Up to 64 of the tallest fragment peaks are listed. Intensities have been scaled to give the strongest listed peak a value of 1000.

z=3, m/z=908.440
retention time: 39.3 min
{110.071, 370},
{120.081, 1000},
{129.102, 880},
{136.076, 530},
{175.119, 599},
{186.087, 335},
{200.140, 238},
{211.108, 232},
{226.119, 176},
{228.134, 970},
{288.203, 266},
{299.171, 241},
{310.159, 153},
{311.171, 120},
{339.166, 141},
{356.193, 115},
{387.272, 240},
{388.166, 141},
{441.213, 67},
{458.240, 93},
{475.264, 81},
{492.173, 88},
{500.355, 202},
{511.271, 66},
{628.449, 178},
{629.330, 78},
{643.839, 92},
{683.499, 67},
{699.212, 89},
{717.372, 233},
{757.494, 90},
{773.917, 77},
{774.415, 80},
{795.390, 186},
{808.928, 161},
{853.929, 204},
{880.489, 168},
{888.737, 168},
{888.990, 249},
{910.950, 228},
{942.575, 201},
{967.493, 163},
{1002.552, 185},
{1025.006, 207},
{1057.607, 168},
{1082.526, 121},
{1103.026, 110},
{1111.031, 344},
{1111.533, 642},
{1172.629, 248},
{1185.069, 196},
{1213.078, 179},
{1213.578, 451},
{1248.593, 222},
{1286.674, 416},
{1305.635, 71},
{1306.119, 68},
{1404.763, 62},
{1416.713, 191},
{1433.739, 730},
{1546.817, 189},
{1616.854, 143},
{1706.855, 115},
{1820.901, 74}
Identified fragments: 175.119 (y1 +R), 288.203 (y2 +L), 387.272 (y3 +V), 500.355 (y4 +L), 628.449 (y5 +K), 757.494 (y6 +E), 942.575 (y8 +NA), 1057.607 (y9 +D), 1172.629 (y10 +D), 1286.674 (y11 +N), 643.839 (y11²⁺), 1433.739 (y12 +F), 717.372 (y12²⁺), 1546.817 (y13 +I), 773.917 (y13²⁺), 1706.855 (y14 +C(cam)), 853.929 (y14²⁺), 1820.901 (y15 +N), 910.950 (y15²⁺), 967.493 (y16²⁺ +L), 1025.006 (y17²⁺ +D), 1082.526 (y18²⁺ +D), 1111.031 (y19²⁺ +G), 1213.078 (y21²⁺ +GF), 1248.593 (y22²⁺ +A), 228.134 (b2 +IN), 299.171 (b3 +A), 356.193 (b4 +G), 1416.713 (y12-NH3), 211.108 (b2-NH3), 339.166 (b4-NH3), 200.140 (a2), 186.087 (internal-NA), 388.166 (internal-LNC(cam)), 492.173 (internal-FNDD), 120.081 (imm. F), 774.415 (y13²⁺ M+1), 1111.533 (y19²⁺ M+1), 1213.578 (y21²⁺ M+1)
Ranked matches: {"INAGFGDDLNC(cam)IFNDDNAEKLVLR": "99%"}
Modified residues: carbamidomethylation on C11
Elemental formula: C117H183N33O40S
Calculated monoisotopic mass: 2722.3021 Da
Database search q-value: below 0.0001
Species: Homo sapiens
Neutral mass: 2722.298 Da

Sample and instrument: Derived from Homo sapiens. The protease used was trypsin. Dissociation method: HCD.